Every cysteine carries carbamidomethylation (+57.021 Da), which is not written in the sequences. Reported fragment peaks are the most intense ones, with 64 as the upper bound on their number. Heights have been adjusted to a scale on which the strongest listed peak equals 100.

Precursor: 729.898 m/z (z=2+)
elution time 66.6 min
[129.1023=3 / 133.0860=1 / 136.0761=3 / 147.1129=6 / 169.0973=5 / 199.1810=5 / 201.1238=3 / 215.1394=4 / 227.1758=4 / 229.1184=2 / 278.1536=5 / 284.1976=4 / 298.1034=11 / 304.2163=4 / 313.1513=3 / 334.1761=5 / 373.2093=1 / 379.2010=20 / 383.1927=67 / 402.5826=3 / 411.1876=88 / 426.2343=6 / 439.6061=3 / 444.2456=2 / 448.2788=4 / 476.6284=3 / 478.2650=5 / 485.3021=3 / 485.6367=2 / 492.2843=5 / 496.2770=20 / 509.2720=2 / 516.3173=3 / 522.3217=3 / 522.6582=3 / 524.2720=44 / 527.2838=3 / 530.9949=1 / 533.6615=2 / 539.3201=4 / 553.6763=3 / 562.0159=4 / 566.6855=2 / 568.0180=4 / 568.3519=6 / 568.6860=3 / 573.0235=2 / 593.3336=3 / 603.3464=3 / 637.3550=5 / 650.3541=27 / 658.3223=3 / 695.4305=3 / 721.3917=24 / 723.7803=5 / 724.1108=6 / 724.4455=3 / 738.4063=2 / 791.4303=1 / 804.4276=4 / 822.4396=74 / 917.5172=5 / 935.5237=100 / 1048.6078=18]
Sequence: [Gln->pyro-Glu]-QADLIITAGTITMK
Estimated probability: 0.99
Chemical formula: C64H111N15O21S | Calculated mass: 1457.7800 Da | Explained intensity: 81% | Cleavages seen: 11 of 13 | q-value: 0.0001 | Order taken from the database: Q1-D3
Labelled peaks:
ion	m/z
y1-H2O	129.1023
y1	147.1129
LI-CO internal	199.1810
DL-CO internal	201.1238
IT internal	215.1394
LI internal	227.1758
DL internal	229.1184
y2	278.1536
b3	298.1034
GTIT internal	373.2093
y3	379.2010
a4	383.1927
b4	411.1876
y4	492.2843
a5	496.2770
b5	524.2720
y5	593.3336
b6	637.3550
y6	650.3541
y7	721.3917
b7	738.4063
b8-H2O	791.4303
y8-H2O	804.4276
y8	822.4396
y9-H2O	917.5172
y9	935.5237
y10	1048.6078

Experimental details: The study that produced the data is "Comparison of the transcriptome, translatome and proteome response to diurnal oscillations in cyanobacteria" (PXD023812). Material from Synechocystis sp. PCC 6803 substr. GT-I was analysed. The sample: strain: PCC 6803 substrain GT-I; material: cells; medium: BG-11; setting: turbidostat photobioreactor, artificial day-night light regime, 7% CO2. Enzymatic digestion was performed using trypsin. Acquired on Q Exactive HF with HCD.